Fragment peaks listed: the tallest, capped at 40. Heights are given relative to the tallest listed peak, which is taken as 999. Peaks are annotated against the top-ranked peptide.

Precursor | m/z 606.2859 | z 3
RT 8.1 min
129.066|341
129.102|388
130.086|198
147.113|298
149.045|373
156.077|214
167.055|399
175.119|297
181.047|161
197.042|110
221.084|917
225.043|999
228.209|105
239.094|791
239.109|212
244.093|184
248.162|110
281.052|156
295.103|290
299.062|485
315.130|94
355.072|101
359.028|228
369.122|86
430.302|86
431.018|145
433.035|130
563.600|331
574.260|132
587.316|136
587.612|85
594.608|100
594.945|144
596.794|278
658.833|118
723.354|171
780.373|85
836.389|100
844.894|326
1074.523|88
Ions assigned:
y1+ +K: 147.113
y10+: 1074.523
y12++ +NK: 658.833
y13++ +E: 723.354
y16++ +GGE: 844.894
y16+++: 563.600
b2+ +GA: 129.066
y1-H2O+: 129.102
y1-NH3+: 130.086
y16-NH3++: 836.389
Possible sequences: {"GAGGEENKENERPSAGSK": "90%"}
Modifications: none | Monoisotopic mass: 1815.8347 Da | Precursor error: +0.6 ppm | Matched intensity: 24% | Cleavages seen: 5 of 17 | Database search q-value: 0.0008 | From protein: Signal recognition particle subunit SRP68 (SRP68, Q9UHB9) | Position in protein: 32-49 | Organism: Homo sapiens | Measured neutral mass: 1815.836 Da

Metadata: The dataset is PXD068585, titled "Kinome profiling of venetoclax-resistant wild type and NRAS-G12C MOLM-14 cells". Organism of origin: Homo sapiens. Conditions of this sample: strain: MOLM-14; material: cells; genotype: NRAS G12C; extract: multiplexed kinase inhibitor bead enrichment. Digestion of the proteins employed trypsin. Tandem mass spectra were obtained on Q Exactive HF by means of HCD fragmentation.